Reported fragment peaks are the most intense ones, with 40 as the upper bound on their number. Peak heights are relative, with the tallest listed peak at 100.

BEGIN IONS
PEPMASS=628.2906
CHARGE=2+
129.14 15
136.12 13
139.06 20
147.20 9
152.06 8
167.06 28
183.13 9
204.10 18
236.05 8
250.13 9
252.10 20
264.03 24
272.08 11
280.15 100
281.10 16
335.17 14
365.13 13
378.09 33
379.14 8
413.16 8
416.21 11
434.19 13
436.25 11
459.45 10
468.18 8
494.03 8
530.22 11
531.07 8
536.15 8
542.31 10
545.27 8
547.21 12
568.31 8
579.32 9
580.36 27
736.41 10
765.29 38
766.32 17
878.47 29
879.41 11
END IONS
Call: S[Phospho]PLLGGSQTMGK (prob. 99%)
Elemental formula: C49H87N14O20PS; Calculated monoisotopic mass: 1254.5679 Da; Mass error: -1.0 ppm; Bonds covered: 7 of 11; Protein's organism: Mus musculus; Measured neutral mass: 1254.567 Da; Residues whose order the peaks leave open: P2-L3, G5-Q8
Assignments: 129.14 [y1-H2O]; 147.20 [y1]; 167.06 [b2-H3PO4]; 204.10 [y2]; 280.15 [b3-H3PO4]; 335.17 [y3]; 378.09 [b3]; 379.14 [b3 13C]; 436.25 [y4]; 530.22 [b5-H2O]; 545.27 [y11^2]; 547.21 [y5-NH3]; 579.32 [prec-H3PO4^2]; 765.29 [y8]; 766.32 [y8 13C]; 878.47 [y9]; 879.41 [y9 13C]

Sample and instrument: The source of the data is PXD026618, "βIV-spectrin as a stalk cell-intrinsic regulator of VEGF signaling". The biological material was derived from Mus musculus. Experimental condition: material: endothelial cells; extract: phosphopeptide enrichment, TiO2. Tandem mass spectra were obtained on Orbitrap Fusion Lumos. Low-resolution MS/MS; allow 0.5 m/z on fragment masses.